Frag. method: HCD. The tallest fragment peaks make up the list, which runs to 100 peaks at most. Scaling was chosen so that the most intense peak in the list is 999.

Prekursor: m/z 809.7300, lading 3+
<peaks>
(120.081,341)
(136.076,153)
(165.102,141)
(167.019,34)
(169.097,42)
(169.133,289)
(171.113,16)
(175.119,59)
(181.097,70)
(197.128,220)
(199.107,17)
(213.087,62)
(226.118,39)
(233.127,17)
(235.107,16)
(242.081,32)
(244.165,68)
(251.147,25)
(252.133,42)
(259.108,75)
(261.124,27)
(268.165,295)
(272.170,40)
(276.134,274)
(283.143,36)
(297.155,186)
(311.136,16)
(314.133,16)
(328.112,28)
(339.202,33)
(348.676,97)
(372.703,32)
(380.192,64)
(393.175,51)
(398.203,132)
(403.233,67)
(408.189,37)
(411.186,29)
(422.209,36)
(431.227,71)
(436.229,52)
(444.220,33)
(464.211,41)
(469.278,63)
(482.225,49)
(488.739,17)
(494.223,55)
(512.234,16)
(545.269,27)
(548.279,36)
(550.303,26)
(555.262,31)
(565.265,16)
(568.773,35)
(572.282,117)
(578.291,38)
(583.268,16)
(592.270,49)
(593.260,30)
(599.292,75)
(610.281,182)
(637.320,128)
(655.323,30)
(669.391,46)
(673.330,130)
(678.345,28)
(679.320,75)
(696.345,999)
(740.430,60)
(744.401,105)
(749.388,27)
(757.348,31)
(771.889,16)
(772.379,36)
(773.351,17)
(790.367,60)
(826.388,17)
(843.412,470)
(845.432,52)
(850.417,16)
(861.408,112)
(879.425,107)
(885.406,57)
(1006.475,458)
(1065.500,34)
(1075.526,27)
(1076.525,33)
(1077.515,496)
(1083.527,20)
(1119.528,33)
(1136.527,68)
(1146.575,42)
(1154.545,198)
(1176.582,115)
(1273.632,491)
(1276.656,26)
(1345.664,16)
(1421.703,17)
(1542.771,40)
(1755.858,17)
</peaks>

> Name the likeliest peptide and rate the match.
FQPAQTPDPTAPVAYFPYFNR - high, 99%

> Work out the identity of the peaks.
imm. F = 120.081 | imm. Y = 136.076 | int PA = 169.097 | int PV-28 = 169.133 | int VA = 171.113 | y1 = 175.119 | int TP-18 = 181.097 | int PV = 197.128 | int TP = 199.107 | int PD = 213.087 | int QP = 226.118 | int PY-28 = 233.127 | int AY = 235.107 | b2-17 = 259.108 | int PY = 261.124 | int APV = 268.165 | b2 = 276.134 | int YF-28 = 283.143 | int QPA = 297.155 | int YF = 311.136 | int TPD = 314.133 | int APVA = 339.202 | y5^2 = 348.676 | int PAQT = 398.203 | int YFP = 408.189 | int TPDP = 411.186 | y6^2 = 422.209 | int PVAY = 431.227 | y3 = 436.229 | b4 = 444.220 | int PDPTA = 482.225 | int FPYF = 555.262 | b5 = 572.282 | y4 = 599.292 | int PAQTPD = 610.281 | y10^2 = 637.320 | b6-18 = 655.323 | b6 = 673.330 | y5-17 = 679.320 | y5 = 696.345 | y13^2 = 771.889 | y6-17 = 826.388 | y6 = 843.412 | b8 = 885.406 | y7 = 1006.475 | b10-18 = 1065.500 | y19^2 = 1076.525 | y8 = 1077.515 | b11-18 = 1136.527 | b11 = 1154.545 | y9 = 1176.582 | y10 = 1273.632 | b14 = 1421.703 | y13 = 1542.771